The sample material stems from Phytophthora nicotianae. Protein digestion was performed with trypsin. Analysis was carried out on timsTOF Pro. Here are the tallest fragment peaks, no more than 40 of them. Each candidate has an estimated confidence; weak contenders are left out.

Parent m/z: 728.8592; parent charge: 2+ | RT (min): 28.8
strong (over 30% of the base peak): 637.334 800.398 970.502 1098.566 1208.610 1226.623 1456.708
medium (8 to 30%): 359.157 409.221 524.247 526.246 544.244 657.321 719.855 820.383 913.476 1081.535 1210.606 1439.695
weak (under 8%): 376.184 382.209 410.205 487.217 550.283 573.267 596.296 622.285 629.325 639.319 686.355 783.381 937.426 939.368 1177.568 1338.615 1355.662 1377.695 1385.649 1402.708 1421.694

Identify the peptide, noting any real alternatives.
TEQQGIYLDFSR [99%]

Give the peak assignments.
y_3 at 409.221 | y_4 at 524.247 | y_5 at 637.334 | y_6 at 800.398 | y_7 at 913.476 | y_8 at 970.502 | y_9 at 1098.566 | y_10 at 1226.623 | y_11 at 1355.662 | b_3 at 359.157 | b_4 at 487.217 | b_5 at 544.244 | b_6 at 657.321 | b_7 at 820.383 | y_6-NH3 at 783.381 | y_9-NH3 at 1081.535 | y_10-H2O at 1208.610 | b_6-H2O at 639.319 | b_10-H2O at 1177.568 | a_6 at 629.325 | precursor-H2O^2 at 719.855 | precursor at 1456.708

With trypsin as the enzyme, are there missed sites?
Count: 0.

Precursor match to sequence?
Error in ppm: +3.0 (calculated m/z 728.8570).